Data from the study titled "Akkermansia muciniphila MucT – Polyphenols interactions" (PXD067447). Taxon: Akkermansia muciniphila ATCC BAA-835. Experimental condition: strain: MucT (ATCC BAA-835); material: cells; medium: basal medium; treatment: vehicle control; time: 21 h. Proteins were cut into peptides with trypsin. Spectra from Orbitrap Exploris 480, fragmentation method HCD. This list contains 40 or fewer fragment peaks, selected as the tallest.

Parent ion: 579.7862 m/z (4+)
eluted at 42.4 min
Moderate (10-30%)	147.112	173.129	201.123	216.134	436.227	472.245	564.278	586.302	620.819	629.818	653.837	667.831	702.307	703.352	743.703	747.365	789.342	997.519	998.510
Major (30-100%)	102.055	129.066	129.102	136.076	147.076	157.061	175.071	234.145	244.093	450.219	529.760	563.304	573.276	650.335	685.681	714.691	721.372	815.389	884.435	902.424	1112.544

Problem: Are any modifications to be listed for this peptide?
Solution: No, none to report.

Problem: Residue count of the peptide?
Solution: 21 amino acid residues.

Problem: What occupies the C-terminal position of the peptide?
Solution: Lysine [K].

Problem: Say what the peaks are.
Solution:
- 147.11: y1
- 234.15: y2
- 450.22: y4
- 563.30: y5
- 650.34: y6
- 721.37: y7
- 884.44: y8
- 997.52: y9
- 1112.54: y10
- 620.82: y11(2+)
- 685.68: y18(3+)
- 714.69: y19(3+)
- 743.70: y20(3+)
- 175.07: b2
- 129.10: y1-H2O
- 216.13: y2-H2O
- 157.06: b2-H2O
- 244.09: b3-H2O
- 147.08: a2
- 173.13: internal SI-CO
- 201.12: internal SI
- 702.31: internal PAMRDM
- 102.06: imm. E
- 136.08: imm. Y

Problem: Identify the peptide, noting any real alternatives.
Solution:
* SSSPAMRDMLKDLYASISESK (99%)